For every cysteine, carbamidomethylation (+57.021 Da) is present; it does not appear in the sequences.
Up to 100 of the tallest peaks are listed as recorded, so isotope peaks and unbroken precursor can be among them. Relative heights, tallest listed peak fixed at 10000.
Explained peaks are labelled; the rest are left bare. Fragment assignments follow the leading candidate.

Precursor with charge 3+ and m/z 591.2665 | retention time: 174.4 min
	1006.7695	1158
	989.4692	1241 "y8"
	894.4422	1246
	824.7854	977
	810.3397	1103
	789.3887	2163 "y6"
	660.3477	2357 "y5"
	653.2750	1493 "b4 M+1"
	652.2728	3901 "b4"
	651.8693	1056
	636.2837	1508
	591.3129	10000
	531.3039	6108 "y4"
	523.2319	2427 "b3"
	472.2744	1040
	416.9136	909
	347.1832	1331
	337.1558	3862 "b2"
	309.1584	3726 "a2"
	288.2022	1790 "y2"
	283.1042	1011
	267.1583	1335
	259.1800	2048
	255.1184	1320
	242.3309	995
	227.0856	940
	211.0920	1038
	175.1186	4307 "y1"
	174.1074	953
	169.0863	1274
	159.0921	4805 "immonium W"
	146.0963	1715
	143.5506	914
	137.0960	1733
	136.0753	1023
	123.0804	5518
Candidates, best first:
#1 [Acetyl]-FFWEMAEEEGWIR (0.90)
PTMs: acetylation on the N-terminus
Formula: C84H110N18O23S
Calculated mass: 1770.7712 Da
Precursor error: +3.7 ppm
Matched intensity: 48%
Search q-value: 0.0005
Residues the ladder does not order: F1-F2, A6-E7, G10-W11

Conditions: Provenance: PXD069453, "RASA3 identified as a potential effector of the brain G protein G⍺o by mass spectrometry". The specimen is from Mus musculus. Whole brain lysate pretreated with GDP or GTPγS; anti-Gαo or control IgG crosslinked-bead IP; short SDS-PAGE gel plug, in-gel trypsin digestion; nanoACQUITY UPLC C18, Q Exactive Plus DDA HCD. Experimental condition: material: whole brain lysate immunoprecipitate; treatment: control IgG IP; extract: gel plug in-gel tryptic digest. Proteolysis was carried out with trypsin. Precursors were fragmented using HCD; instrument: Q Exactive Plus.